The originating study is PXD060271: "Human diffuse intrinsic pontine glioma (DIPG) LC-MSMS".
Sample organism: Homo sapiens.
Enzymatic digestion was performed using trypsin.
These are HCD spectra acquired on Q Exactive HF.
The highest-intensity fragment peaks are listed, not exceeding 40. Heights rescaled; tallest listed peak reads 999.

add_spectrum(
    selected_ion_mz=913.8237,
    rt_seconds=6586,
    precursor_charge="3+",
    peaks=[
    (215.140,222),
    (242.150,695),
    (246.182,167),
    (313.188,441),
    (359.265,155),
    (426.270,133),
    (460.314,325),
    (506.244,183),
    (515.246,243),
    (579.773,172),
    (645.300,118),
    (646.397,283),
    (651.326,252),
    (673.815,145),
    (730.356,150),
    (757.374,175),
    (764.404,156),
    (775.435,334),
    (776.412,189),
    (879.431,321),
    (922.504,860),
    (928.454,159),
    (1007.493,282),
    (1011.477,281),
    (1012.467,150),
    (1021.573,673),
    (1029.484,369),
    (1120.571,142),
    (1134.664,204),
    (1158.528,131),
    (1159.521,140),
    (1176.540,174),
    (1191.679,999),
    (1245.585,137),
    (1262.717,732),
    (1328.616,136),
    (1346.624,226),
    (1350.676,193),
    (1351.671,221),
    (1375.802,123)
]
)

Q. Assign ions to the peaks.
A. 246.18 -> y2 +VK, 359.27 -> y3 +I, 460.31 -> y4 +T, 646.40 -> y5 +W, 775.44 -> y6 +E, 922.50 -> y7 +F, 1021.57 -> y8 +V, 1134.66 -> y9 +L, 1191.68 -> y10 +G, 1262.72 -> y11 +A, 1375.80 -> y12 +L, 242.15 -> b2 +IQ, 313.19 -> b3 +A, 426.27 -> b4 +L, 757.37 -> b7 +DSE, 1029.48 -> b10 +GNT, 1011.48 -> b10-H2O, 1012.47 -> b10-NH3, 1159.52 -> b11-NH3, 1245.59 -> b12-H2O, 1346.62 -> b13-H2O, 215.14 -> int. TL

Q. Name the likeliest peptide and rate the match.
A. IQALDSEGNTFSTLAGLVFEWTIVK
Assignment confidence: good